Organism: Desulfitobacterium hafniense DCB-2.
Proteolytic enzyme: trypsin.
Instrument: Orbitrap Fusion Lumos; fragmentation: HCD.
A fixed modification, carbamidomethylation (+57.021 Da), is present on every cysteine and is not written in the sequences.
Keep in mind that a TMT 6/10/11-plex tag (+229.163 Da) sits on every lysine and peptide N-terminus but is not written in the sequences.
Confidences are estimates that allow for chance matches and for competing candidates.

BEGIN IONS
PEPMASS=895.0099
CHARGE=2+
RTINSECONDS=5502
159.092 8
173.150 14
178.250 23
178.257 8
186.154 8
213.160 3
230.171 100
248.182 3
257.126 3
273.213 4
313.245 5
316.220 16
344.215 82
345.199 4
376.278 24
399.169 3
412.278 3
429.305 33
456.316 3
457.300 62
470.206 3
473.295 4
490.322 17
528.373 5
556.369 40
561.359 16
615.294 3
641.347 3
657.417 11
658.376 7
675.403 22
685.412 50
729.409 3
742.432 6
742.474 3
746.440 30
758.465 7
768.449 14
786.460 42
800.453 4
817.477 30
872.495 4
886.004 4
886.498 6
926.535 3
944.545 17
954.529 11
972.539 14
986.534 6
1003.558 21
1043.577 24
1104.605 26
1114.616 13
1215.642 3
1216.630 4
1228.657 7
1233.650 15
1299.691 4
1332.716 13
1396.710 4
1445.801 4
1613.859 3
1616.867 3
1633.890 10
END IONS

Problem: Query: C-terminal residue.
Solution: K (lysine).

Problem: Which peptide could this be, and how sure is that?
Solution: NIVETWAANANK
Match confidence: 99%

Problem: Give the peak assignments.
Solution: imm. W at 159.092 | internal-IV at 213.160 | tag ion at 230.171 | internal-AAN at 257.126 | a1 at 316.220 | b1 at 344.215 | y1 at 376.278 | a2 at 429.305 | b2 at 457.300 | y2-NH3 at 473.295 | y2 at 490.322 | a3 at 528.373 | b3 at 556.369 | y3 at 561.359 | a4 at 657.417 | y4-NH3 at 658.376 | y4 at 675.403 | b4 at 685.412 | y5-NH3 at 729.409 | y5 at 746.440 | a5 at 758.465 | b5-H2O at 768.449 | b5 at 786.460 | y6-NH3 at 800.453 | y6 at 817.477 | precursor-H2O++ at 886.004 | precursor-NH3++ at 886.498 | a6 at 944.545 | b6-H2O at 954.529 | b6 at 972.539 | y7-NH3 at 986.534 | y7 at 1003.558 | b7 at 1043.577 | y8 at 1104.605 | b8 at 1114.616 | y9-H2O at 1215.642 | y9-NH3 at 1216.630 | b9 at 1228.657 | y9 at 1233.650 | b10 at 1299.691 | y10 at 1332.716 | b11-NH3 at 1396.710 | y11 at 1445.801

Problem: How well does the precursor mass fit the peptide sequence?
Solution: Error in ppm: +6.5 (calculated m/z 895.0041).